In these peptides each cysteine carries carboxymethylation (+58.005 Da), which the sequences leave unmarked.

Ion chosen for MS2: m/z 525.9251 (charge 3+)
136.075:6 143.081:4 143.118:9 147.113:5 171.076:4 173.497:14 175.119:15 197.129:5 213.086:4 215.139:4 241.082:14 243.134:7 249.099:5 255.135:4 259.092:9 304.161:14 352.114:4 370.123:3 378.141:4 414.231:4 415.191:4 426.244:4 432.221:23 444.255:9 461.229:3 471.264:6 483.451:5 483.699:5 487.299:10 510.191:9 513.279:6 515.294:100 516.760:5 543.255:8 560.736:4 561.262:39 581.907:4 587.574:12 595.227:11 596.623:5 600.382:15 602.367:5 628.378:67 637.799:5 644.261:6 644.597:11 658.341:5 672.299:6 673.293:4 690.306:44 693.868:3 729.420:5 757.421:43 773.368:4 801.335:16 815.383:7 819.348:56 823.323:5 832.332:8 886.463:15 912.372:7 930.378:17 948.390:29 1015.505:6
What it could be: {"RVSTALEEEEQER": "99%"}
Modified residues: none; Molecular formula: C63H106N20O27; Monoisotopic mass: 1574.7536 Da; Precursor error: -0.1 ppm; Intensity explained: 73%; Bond coverage: 9 of 12; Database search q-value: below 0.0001; Neutral mass: 1574.753 Da
Peak identities:
175.119 y1
215.139 int. LE-CO
241.082 int. EE-H2O
243.134 int. LE
259.092 int. EE
304.161 y2
415.191 y3-NH3
426.244 b4-H2O
432.221 y3
444.255 b4
487.299 a5
515.294 b5
543.255 y4-H2O
561.262 y4
600.382 a6
628.378 b6
672.299 y5-H2O
690.306 y5
729.420 a7
757.421 b7
801.335 y6-H2O
819.348 y6
886.463 b8
930.378 y7-H2O
948.390 y7
1015.505 b9

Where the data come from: The sample was obtained from Sus scrofa. Recorded for this sample: material: vocal fold; treatment: native (not decellularized). Peptides were produced with trypsin as the protease. The mass spectrometer used for acquisition was Orbitrap Fusion.